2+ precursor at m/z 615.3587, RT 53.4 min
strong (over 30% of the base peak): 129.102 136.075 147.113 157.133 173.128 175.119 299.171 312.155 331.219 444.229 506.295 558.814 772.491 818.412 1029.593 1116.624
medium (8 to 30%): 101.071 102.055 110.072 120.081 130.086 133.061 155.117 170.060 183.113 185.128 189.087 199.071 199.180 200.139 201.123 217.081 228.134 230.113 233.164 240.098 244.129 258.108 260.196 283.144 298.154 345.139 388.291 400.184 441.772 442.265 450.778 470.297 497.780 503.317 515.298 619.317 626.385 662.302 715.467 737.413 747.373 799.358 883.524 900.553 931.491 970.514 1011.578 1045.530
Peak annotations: 101.07 -> Imm-Q; 102.06 -> Imm-E; 129.10 -> y1-H2O; 130.09 -> y1-NH3; 147.11 -> y1; 173.13 -> a2; 183.11 -> b2-H2O; 189.09 -> internal SE-CO; 199.07 -> internal SE-H2O; 201.12 -> b2; 217.08 -> internal SE; 230.11 -> internal EQ-CO; 240.10 -> internal EQ-H2O; 244.13 -> internal DK; 258.11 -> internal EQ; 260.20 -> y2; 312.16 -> b3-H2O; 345.14 -> internal SEQ; 388.29 -> y3; 441.77 -> y8-H2O++; 442.27 -> y8-NH3++; 450.78 -> y8++; 470.30 -> internal LDKL; 503.32 -> y4; 506.30 -> y9-H2O++; 515.30 -> y9++; 558.81 -> y10++; 715.47 -> y6; 772.49 -> y7; 883.52 -> y8-NH3; 900.55 -> y8; 970.51 -> b9; 1011.58 -> y9-H2O; 1029.59 -> y9; 1116.62 -> y10
ID: LSEQGVLDKLK
Estimated confidence: 0.99
PTMs: none
Precursor error: +0.1 ppm
Matched intensity: 59%
Bond coverage: 9 of 10
Measured neutral mass: 1228.703 Da

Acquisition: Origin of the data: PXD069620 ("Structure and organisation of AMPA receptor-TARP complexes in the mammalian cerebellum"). The sample comes from Sus scrofa domesticus. Synaptosomes were solubilised in digitonin or LMNG, with optional anti-GluA2 pre-depletion, then GluA4 complexes were purified by nanobody. Eluates were reduced, alkylated and trypsin-digested, then desalted on stage tips. Nano-LC C18 Q Exactive Plus DDA top15; MaxQuant LFQ/iBAQ. Experimental condition: material: cerebellar synaptosome AMPA receptor complexes; treatment: GluA4 nanobody (Nb74) pull-down. The digesting enzyme was trypsin. Which instrument and fragmentation? Q Exactive Plus and HCD.